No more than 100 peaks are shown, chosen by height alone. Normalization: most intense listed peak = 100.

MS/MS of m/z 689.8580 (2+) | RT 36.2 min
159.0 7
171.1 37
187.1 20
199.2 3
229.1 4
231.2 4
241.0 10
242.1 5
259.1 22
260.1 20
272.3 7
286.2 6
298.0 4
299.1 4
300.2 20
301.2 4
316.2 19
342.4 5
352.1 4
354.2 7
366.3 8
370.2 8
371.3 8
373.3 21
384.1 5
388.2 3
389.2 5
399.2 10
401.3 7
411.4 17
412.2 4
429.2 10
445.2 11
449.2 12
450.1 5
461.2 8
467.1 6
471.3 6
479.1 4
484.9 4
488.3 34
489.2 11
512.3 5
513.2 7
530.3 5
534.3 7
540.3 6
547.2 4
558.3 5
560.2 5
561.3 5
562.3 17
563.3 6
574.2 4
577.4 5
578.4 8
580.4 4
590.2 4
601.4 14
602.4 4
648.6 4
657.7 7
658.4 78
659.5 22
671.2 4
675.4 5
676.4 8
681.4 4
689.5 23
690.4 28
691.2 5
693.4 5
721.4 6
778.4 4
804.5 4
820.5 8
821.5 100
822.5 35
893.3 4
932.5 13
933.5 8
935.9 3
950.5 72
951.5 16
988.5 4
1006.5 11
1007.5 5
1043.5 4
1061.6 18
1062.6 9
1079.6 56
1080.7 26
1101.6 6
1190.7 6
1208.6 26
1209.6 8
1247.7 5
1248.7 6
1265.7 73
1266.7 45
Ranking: {"LGEEEYGIDILK": "99%"}
Calculated monoisotopic mass: 1377.7028 Da | Precursor error: -1.0 ppm | Share of listed intensity explained: 64%
Explained peaks:
821.5  y7
658.4  y6
1265.7  y11
950.5  y8
1079.6  y9
1266.7  y11 M+1
171.1  b2
822.5  y7 M+1
488.3  y4
1080.7  y9 M+1
1208.6  y10
659.5  y6 M+1
373.3  y3
300.2  b3
1061.6  y9-H2O
411.4  y7++
951.5  y8 M+1
601.4  y5
932.5  y8-H2O
1006.5  b9
489.2  y4 M+1
429.2  b4
1209.6  y10 M+1
272.3  a3
401.3  a4
471.3  y4-NH3
1101.6  b10-H2O
1190.7  y10-H2O
1248.7  y11-NH3
721.4  b6
1247.7  y11-H2O
1007.5  b9 M+1
530.3  a5
558.3  b5
988.5  b9-H2O
778.4  b7
804.5  y7-NH3
602.4  y5 M+1

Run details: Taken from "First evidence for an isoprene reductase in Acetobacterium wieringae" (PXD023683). Pooled cell aggregates bead-beaten, 30 kDa filter washed, FASP with DTT/iodoacetamide and trypsin; nanoLC C18 30 min gradient, Orbitrap Fusion Lumos positive ESI data-dependent acquisition, label-free. Sample details: organism: enrichment culture (Acetobacterium wieringae and Comamonas sp.); material: cells; medium: H2/bicarbonate minimal medium; treatment: no isoprene; time: 10 days. Protease used: trypsin. These are HCD spectra acquired on Orbitrap Fusion Lumos. Fragments were measured at unit resolution, so match them within 0.5 m/z.